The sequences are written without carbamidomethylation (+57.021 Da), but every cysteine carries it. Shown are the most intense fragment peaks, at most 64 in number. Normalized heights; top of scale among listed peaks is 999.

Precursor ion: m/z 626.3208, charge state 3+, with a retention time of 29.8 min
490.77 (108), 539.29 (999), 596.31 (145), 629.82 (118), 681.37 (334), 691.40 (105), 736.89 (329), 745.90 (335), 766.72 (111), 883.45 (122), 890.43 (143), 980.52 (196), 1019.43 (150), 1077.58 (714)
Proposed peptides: {"SAEVEGLNPPHDLVNSAK": "good, 90%"}
PTMs: none
Formula: C80H129N23O29
Calculated monoisotopic mass: 1875.9327 Da
Intensity explained: 84%
Backbone bonds with an ion: 6 of 17
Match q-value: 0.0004
Neutral mass: 1875.941 Da
Residues the ladder does not order: S1-V4, G6-L7, H11-K18
Ion assignments: 490.77 -> y9^2, 539.29 -> y10^2, 596.31 -> y11^2, 681.37 -> y13^2, 736.89 -> y14-18^2, 745.90 -> y14^2, 883.45 -> y8, 980.52 -> y9, 1077.58 -> y10

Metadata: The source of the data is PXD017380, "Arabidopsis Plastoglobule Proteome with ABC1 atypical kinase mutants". The sample was sourced from Arabidopsis thaliana. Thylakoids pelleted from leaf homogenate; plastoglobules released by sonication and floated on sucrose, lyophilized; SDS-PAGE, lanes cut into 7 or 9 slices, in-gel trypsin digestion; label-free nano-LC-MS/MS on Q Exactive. Protease used: trypsin. What were the spectra measured on? Q Exactive.